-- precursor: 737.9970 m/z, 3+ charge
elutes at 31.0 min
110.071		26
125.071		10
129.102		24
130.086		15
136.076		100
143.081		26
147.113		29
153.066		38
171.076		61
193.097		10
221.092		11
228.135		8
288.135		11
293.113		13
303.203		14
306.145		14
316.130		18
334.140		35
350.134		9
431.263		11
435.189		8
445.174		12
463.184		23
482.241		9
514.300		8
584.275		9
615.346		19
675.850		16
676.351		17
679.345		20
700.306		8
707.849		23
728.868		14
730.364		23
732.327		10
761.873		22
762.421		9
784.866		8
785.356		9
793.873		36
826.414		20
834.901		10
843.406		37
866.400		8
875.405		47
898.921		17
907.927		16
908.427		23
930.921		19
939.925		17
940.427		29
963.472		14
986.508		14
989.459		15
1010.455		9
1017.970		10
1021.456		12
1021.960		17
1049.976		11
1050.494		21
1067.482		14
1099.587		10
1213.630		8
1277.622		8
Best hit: (+42.01)-AGYEYGDHNLSHFTM(+15.99)GAGVK (prob. 85%)
Chemical formula: C97H138N26O32S
Explained intensity: 87%
Bond coverage: 13 of 19
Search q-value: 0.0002
Observed mass: 2210.969 Da
Assignments: 110.071 H immonium, 129.102 y1-H2O, 130.086 y1-NH3, 136.076 Y immonium, 143.081 a2, 147.113 y1, 153.066 b2-H2O, 171.076 b2, 193.097 int(GY-CO), 221.092 int(GY), 228.135 int(NL), 293.113 int(YE), 303.203 y3, 306.145 a3, 316.130 b3-H2O, 334.140 b3, 350.134 int(GYE), 431.263 y5, 435.189 a4, 445.174 b4-H2O, 463.184 b4, 482.241 y9++, 514.300 y6-CH4SO, 615.346 y7-CH4SO, 675.850 y13-CH4SO++, 676.351 y13-CH4SO++ 13C, 679.345 y7, 707.849 y13++, 732.327 parent-NH3+++, 761.873 y15-CH4SO++, 784.866 y15-H2O++, 785.356 y15-NH3++, 793.873 y15++, 826.414 y8, 843.406 y16-CH4SO++, 866.400 y16-H2O++, 875.405 y16++, 907.927 y17-CH4SO++, 908.427 y17-CH4SO++ 13C, 930.921 y17-H2O++, 939.925 y17++, 940.427 y17++ 13C, 963.472 y9, 986.508 y10-CH4SO, 989.459 y18-CH4SO++, 1017.970 y19-CH4SO++, 1021.456 y18++, 1021.960 y18++ 13C, 1049.976 y19++, 1099.587 y11-CH4SO, 1213.630 y12-CH4SO, 1277.622 y12

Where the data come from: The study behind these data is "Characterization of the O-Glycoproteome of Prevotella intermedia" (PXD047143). Species: Prevotella intermedia ATCC 25611 = DSM 20706. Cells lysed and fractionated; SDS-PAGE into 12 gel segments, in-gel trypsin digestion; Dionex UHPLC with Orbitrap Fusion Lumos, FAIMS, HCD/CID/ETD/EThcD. Conditions of this sample: strain: ATCC 25611. The protease here was trypsin. Measured on Orbitrap Fusion Lumos.